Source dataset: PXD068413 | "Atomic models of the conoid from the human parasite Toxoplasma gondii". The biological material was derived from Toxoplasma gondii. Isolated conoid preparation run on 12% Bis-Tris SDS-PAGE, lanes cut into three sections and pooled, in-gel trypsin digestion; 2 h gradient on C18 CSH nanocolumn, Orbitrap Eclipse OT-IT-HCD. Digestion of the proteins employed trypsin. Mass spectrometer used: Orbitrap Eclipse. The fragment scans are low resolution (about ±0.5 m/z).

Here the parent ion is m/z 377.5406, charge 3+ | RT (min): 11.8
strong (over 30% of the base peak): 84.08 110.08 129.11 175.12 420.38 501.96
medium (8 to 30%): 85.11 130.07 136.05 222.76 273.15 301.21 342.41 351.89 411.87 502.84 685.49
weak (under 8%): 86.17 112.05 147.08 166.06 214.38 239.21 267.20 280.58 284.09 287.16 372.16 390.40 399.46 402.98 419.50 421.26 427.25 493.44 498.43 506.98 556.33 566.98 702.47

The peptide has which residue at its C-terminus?
Arginine [R].

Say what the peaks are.
501.96 y7(2+), 420.38 y6(2+), 110.08 imm. H, 175.12 y1, 222.76 y3(2+), 136.05 imm. Y, 351.89 y5(2+), 702.47 y5, 287.16 y4(2+), 556.33 y4-NH3, 166.06 y2(2+), 427.25 y3-NH3

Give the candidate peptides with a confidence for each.
KYHEELRR [0.99]